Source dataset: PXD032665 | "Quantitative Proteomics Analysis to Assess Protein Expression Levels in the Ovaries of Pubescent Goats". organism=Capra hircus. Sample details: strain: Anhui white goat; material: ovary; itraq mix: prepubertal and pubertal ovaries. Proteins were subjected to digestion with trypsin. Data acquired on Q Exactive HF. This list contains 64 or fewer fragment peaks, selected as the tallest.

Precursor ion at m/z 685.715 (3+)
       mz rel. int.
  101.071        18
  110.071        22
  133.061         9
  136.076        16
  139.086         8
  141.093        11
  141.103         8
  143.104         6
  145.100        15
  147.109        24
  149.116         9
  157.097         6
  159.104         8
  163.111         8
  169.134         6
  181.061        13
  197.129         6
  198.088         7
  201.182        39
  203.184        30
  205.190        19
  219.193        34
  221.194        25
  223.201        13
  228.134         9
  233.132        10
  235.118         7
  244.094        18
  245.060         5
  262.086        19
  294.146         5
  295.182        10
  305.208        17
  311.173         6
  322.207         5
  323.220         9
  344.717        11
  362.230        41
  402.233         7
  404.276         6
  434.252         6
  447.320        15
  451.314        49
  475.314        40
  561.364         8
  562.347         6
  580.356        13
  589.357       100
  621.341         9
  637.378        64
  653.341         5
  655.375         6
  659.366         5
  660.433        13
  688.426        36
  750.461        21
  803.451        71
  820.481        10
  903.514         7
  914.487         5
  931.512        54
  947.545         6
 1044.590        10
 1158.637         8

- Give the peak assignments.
  589.357 = b3+, 803.451 = b5+, 637.378 = y3+, 931.512 = b6+, 451.314 = y1+, 362.230 = b1+, 475.314 = b2+, 688.426 = b4+, 750.461 = y4+, 262.086 = int. NM(ox), 101.071 = imm Q, 305.208 = tag ion, 447.320 = a2+, 660.433 = a4+, 580.356 = y2+, 1044.590 = b7+, 228.134 = int. LN, 561.364 = a3+, 1158.637 = b8+, 903.514 = a6+, 562.347 = y2-H2O+, 947.545 = y6-CH4SO+, 914.487 = b6-NH3+

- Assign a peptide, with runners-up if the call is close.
    (itraq8)-GLNVDQLNM(ox)LGEK(itraq8): 99%